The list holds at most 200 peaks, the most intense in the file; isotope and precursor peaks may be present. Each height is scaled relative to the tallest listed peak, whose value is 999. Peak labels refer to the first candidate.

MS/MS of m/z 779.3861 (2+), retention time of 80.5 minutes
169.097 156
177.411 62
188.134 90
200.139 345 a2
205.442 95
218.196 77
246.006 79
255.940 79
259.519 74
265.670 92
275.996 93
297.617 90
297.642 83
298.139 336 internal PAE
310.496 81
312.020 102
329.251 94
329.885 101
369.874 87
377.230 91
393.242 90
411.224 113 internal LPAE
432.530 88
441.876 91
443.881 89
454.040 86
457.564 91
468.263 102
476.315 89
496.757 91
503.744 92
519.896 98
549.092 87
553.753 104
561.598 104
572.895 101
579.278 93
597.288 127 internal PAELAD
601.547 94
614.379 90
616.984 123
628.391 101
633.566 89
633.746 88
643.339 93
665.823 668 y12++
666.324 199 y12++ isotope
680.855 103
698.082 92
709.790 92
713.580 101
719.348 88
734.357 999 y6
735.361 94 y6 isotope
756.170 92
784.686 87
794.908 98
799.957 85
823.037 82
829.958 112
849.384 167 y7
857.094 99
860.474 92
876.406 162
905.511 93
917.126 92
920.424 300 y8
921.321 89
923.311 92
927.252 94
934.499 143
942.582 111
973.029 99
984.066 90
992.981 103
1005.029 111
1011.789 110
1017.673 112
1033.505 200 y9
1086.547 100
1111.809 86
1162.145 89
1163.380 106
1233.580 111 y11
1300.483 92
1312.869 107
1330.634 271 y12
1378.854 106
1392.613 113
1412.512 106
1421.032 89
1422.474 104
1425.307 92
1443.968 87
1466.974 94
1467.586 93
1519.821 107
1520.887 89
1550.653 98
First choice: NLPAELADPNNFSR
Posterior probability: 90%
Mods: none
Bonds covered: 6 of 13
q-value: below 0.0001
Protein's organism: Chlamydomonas reinhardtii
Measured neutral mass: 1556.758 Da

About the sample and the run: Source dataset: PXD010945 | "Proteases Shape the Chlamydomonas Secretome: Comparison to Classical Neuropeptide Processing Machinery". Sample organism: Chlamydomonas reinhardtii. Conditions of this sample: material: soluble secretome of mating gametes; extract: SDS-PAGE gel slice, tryptic digest. Digested with trypsin. MS used: Orbitrap Fusion.